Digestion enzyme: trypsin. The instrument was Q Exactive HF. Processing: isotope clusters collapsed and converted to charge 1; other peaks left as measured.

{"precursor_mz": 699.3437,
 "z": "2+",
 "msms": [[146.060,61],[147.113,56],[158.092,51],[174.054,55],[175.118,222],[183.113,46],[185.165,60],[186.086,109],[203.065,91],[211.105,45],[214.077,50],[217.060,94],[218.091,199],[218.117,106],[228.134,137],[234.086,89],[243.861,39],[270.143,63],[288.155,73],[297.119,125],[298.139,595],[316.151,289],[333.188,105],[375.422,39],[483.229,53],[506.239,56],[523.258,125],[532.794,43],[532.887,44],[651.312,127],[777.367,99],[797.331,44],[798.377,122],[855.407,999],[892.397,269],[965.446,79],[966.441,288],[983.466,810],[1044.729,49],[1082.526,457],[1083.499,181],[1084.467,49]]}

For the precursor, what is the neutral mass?
M = (m/z − 1.00728) × 2 = 1396.673 Da.

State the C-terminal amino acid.
Arginine [R].

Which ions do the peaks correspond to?
175.118 y_1 +R; 333.188 y_3 +GT; 523.258 y_4 +W[+3.9949]; 651.312 y_5 +Q; 798.377 y_6 +F; 855.407 y_7 +G; 983.466 y_8 +Q; 1082.526 y_9 +V; 203.065 b_2 +DS; 316.151 b_3 +I; 158.092 y_1-17; 506.239 y_4-17; 965.446 y_8-18; 966.441 y_8-17; 483.229 y_8-18^2; 298.139 b_3-18; 288.155 a_3; 186.086 internal-QG; 228.134 internal-VQ

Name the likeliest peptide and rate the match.
#1 DSIVQGFQW[+3.9949]GTR | 90%

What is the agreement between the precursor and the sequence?
Against the calculated m/z of 699.3440, the error is -0.5 ppm.